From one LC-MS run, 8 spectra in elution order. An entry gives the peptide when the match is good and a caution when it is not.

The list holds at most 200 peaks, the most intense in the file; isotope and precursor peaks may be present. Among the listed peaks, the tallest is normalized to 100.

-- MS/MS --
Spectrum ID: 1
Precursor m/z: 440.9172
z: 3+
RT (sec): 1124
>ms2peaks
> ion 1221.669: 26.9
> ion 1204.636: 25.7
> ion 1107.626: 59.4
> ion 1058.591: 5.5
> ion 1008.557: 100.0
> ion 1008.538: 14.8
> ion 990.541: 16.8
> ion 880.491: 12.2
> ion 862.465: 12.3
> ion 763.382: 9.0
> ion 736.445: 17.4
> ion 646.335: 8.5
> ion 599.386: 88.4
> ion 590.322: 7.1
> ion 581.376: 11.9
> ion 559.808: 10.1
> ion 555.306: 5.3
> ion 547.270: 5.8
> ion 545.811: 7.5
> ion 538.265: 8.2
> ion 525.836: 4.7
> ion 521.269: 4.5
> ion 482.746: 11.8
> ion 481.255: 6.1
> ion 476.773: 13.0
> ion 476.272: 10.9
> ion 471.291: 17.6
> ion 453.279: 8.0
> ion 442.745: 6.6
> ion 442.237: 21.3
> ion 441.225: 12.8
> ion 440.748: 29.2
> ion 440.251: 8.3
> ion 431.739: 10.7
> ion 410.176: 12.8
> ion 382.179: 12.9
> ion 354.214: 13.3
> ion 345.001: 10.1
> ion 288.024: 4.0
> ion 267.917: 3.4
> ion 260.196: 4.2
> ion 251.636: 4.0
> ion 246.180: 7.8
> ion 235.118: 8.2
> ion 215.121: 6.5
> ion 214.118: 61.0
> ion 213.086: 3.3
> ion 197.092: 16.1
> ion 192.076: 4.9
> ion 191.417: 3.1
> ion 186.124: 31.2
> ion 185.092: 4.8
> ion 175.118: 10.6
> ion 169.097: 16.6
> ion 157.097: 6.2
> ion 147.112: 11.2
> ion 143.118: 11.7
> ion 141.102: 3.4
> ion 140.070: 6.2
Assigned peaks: 147.112 [y1], 246.180 [y2], 599.386 [y5], 736.445 [y6], 880.491 [y8], 476.272 [y9^2], 1008.557 [y10], 1107.626 [y11], 1221.669 [y12], 214.118 [b2], 990.541 [y10-18], 1204.636 [y12-17], 197.092 [b2-17], 186.124 [a2], 157.097 [int. VG], 235.118 [int. HP], 354.214 [int. PNK(+14.02)], 453.279 [int. PNK(+14.02)V], 215.121 [b2 13C], 476.773 [y9^2 13C]
Putative IDs:
1. VNVGAGSHPNK(+14.02)VK | 0.75
2. VNVGAGSHPNKVK(+14.02) | 0.05
3. none of these | 0.20
The site of the modification is ambiguous.

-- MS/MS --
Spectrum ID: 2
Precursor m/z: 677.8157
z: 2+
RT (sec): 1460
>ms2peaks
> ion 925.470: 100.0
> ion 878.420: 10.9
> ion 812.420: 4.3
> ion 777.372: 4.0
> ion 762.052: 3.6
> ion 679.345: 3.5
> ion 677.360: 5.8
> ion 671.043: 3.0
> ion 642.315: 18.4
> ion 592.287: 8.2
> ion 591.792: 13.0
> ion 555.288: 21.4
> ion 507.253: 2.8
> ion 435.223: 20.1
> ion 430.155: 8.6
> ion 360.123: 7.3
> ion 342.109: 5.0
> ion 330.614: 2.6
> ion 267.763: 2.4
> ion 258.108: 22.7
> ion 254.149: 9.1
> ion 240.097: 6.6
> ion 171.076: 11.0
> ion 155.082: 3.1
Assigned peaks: 555.288 [y5], 642.315 [y6], 812.420 [y8], 925.470 [y9], 591.792 [y12^2], 430.155 [b5], 258.108 [a3], 155.082 [int. GP], 171.076 [int. P(+15.99)G]
Putative IDs:
1. GDP(+15.99)GSP(+15.99)GISP(+15.99)P(+15.99)GPR | 0.20
2. GDP(+15.99)GSP(+15.99)GISPP(+15.99)GP(+15.99)R | 0.20
3. none of these | 0.60
The site of the modification is ambiguous.

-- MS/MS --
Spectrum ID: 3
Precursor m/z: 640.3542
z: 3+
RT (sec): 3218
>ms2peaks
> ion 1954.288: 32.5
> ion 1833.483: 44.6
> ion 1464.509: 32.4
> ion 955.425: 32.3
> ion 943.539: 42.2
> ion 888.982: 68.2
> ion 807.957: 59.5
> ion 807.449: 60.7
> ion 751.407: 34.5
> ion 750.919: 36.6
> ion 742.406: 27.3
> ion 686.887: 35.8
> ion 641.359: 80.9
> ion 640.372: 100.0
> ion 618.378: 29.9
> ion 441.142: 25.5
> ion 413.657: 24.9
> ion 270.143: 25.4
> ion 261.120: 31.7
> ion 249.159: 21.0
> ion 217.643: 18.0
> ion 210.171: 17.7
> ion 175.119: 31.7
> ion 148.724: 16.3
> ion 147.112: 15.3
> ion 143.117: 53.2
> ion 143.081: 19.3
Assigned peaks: 147.112 [y1], 618.378 [y5], 943.539 [y8], 686.887 [y12^2], 750.919 [y13^2], 807.449 [y14^2], 888.982 [y15^2], 143.081 [b2], 742.406 [y13-17^2], 807.957 [y14^2 13C]
Putative IDs:
1. AAYLQETGK(+14.02)PLDETLKK | 0.30
2. AAYLQE(+14.02)TGKPLDETLKK | 0.05
3. none of these | 0.65
The site of the modification is ambiguous.

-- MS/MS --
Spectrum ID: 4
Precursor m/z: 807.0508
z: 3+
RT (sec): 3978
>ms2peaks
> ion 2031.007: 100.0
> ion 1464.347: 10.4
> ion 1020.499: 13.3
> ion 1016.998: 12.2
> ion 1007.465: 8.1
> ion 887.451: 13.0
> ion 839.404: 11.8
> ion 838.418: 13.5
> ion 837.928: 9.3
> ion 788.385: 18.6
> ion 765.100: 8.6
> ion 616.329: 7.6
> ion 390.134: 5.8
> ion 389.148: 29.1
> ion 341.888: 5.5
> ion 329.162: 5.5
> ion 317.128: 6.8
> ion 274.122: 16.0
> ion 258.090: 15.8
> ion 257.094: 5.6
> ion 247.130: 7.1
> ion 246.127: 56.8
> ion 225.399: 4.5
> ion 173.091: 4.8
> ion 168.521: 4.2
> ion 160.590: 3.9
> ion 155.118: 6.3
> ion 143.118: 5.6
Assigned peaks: 788.385 [y13^2], 837.928 [y14^2], 887.451 [y15^2], 2031.007 [y17], 274.122 [b2], 389.148 [b3], 246.127 [a2], 258.090 [int. PC(+57.02)], 247.130 [a2 13C]
Putative IDs:
1. C(+57.02)LDPC(+57.02)VVSEENMNK(+14.02)NNIQLK | 0.20
2. C(+57.02)LDPC(+57.02)VVSEENMNKNNIQLK(+14.02) | 0.05
3. none of these | 0.75
The site of the modification is ambiguous.

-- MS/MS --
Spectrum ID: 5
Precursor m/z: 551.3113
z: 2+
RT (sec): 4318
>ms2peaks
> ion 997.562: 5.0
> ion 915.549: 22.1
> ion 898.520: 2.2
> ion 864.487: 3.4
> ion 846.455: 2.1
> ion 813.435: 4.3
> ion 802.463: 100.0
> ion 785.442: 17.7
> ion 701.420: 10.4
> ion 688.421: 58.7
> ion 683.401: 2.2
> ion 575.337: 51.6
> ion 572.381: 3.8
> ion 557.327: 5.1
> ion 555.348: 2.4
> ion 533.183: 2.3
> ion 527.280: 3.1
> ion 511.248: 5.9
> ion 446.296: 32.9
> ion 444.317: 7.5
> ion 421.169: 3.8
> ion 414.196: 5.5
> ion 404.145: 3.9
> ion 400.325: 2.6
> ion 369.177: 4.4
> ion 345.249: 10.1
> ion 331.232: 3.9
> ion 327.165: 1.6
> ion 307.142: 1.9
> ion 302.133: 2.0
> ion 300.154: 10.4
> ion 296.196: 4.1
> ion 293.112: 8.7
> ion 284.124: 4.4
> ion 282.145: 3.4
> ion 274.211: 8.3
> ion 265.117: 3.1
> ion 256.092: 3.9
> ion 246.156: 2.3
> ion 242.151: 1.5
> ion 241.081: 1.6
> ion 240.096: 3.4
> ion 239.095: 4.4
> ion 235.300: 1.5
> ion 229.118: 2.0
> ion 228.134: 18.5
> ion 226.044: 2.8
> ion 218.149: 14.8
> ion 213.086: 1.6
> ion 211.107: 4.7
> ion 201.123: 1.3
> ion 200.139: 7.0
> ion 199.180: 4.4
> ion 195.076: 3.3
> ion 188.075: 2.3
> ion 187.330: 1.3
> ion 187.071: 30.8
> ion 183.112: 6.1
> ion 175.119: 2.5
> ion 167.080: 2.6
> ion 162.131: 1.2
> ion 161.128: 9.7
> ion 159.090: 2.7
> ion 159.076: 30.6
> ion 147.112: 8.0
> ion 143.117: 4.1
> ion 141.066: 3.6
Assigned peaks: none made
Putative IDs: no confident match

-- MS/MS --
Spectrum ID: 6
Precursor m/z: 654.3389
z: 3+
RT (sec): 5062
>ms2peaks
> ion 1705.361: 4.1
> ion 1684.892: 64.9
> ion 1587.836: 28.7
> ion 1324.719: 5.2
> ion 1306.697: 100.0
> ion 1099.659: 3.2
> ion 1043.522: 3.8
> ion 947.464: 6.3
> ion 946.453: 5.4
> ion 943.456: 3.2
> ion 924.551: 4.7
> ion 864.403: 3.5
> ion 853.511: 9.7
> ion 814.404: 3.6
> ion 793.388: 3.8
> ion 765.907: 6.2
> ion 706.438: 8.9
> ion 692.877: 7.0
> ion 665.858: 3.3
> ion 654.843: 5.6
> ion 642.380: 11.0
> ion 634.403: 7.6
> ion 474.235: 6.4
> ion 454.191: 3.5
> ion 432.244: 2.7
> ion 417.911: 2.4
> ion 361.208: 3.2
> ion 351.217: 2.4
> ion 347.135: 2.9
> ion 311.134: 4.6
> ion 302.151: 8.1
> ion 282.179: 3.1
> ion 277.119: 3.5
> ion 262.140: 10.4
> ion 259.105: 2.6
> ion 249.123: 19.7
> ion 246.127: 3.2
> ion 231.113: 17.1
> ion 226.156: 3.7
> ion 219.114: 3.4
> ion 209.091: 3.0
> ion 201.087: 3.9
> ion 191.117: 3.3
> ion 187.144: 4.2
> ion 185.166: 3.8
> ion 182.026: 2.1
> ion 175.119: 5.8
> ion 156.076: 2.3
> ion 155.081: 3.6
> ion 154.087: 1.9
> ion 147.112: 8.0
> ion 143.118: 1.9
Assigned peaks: 147.112 [y1], 262.140 [y2], 361.208 [y3], 432.244 [y4], 642.380 [y6], 765.907 [y13^2], 1587.836 [y14], 1684.892 [y15], 277.119 [b2], 259.105 [b2-18], 249.123 [a2], 282.179 [int. PLA], 302.151 [int. FPG]
Putative IDs:
1. EFPGFLENQK(+14.02)DPLAVDK | 0.60
2. EFPGFLE(+14.02)NQKDPLAVDK | 0.15
3. EFPGFLENQKD(+14.02)PLAVDK | 0.10
The site of the modification is ambiguous.

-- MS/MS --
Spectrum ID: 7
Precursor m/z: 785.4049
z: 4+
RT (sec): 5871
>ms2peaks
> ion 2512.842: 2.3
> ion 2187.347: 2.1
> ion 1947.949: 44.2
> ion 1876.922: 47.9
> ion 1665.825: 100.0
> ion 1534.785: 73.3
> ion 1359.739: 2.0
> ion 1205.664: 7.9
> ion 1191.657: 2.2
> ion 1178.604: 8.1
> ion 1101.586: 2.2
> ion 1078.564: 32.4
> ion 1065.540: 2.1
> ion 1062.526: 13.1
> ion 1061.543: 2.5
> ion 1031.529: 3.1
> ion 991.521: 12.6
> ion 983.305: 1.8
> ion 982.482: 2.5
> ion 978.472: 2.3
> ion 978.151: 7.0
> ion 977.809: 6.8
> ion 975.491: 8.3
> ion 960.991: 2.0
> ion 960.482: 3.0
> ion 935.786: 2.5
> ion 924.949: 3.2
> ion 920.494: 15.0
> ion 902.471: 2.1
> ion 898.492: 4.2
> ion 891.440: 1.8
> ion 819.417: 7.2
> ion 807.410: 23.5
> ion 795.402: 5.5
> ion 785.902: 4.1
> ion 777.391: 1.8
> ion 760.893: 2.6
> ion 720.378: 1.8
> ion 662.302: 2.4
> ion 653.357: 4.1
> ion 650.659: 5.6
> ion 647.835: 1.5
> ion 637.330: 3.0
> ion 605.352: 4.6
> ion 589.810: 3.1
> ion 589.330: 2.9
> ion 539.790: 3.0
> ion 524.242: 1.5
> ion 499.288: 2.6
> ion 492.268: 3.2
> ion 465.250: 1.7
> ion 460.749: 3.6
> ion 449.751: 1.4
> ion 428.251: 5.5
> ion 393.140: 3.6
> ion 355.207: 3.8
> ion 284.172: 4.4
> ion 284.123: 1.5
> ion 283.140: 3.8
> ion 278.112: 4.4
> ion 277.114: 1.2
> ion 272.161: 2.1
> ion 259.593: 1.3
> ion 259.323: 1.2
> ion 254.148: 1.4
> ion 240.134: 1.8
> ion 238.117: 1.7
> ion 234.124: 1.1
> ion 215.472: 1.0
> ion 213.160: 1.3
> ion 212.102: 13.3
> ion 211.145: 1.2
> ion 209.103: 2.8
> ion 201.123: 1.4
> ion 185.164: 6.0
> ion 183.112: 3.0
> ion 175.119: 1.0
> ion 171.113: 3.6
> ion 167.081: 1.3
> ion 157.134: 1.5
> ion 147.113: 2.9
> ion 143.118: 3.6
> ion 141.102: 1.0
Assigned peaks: 147.113 [y1], 284.172 [y2], 355.207 [y3], 492.268 [y4], 605.352 [y5], 720.378 [y6], 807.410 [y7], 920.494 [y8], 460.749 [y8^2], 1078.564 [y10], 539.790 [y10^2], 1191.657 [y11], 428.251 [b4], 499.288 [b5], 898.492 [b9], 449.751 [b9^2], 1205.664 [b12], 1534.785 [b15], 1665.825 [b16], 1876.922 [b18], 1947.949 [b19], 1061.543 [y10-17], 1062.526 [y20-18^2], 1065.540 [b21-18^2], 143.118 [int. VA-28], 171.113 [int. VA], 183.112 [int. LS-18], 201.123 [int. LS], 209.103 [int. AH], 212.102 [int. PN], 254.148 [int. ALS-18], 272.161 [int. ALS], 283.140 [int. PNA]
Putative IDs:
1. K(+14.02)VADALTNAVAHVDDMPNALSALSDLHAHK | 0.80
2. KVAD(+14.02)ALTNAVAHVDDMPNALSALSDLHAHK | 0.05
The site of the modification is ambiguous.

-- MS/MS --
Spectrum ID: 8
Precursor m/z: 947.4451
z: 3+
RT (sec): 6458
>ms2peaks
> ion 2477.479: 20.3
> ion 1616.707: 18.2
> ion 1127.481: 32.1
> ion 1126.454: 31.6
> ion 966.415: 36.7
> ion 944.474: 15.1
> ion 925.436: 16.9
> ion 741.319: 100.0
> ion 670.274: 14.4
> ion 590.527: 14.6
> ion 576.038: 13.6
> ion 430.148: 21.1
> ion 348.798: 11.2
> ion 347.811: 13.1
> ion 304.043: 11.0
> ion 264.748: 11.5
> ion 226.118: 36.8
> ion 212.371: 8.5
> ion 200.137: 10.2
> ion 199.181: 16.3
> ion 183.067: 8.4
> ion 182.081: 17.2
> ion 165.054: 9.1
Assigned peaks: 182.081 [y1], 670.274 [b6], 741.319 [b7], 966.415 [b9], 1126.454 [b10], 925.436 [b17^2], 226.118 [int. PQ]
Putative IDs:
1. HSQTTDAPQC(+57.02)PQGTLQVYEGFSLLY | 0.90
Share of listed intensity explained: 52% | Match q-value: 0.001

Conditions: The analysed material came from Homo sapiens. Recorded for this sample: material: kidney allograft glomeruli (laser-microdissected, FFPE). Digestion: trypsin. The instrument in this experiment was Q Exactive.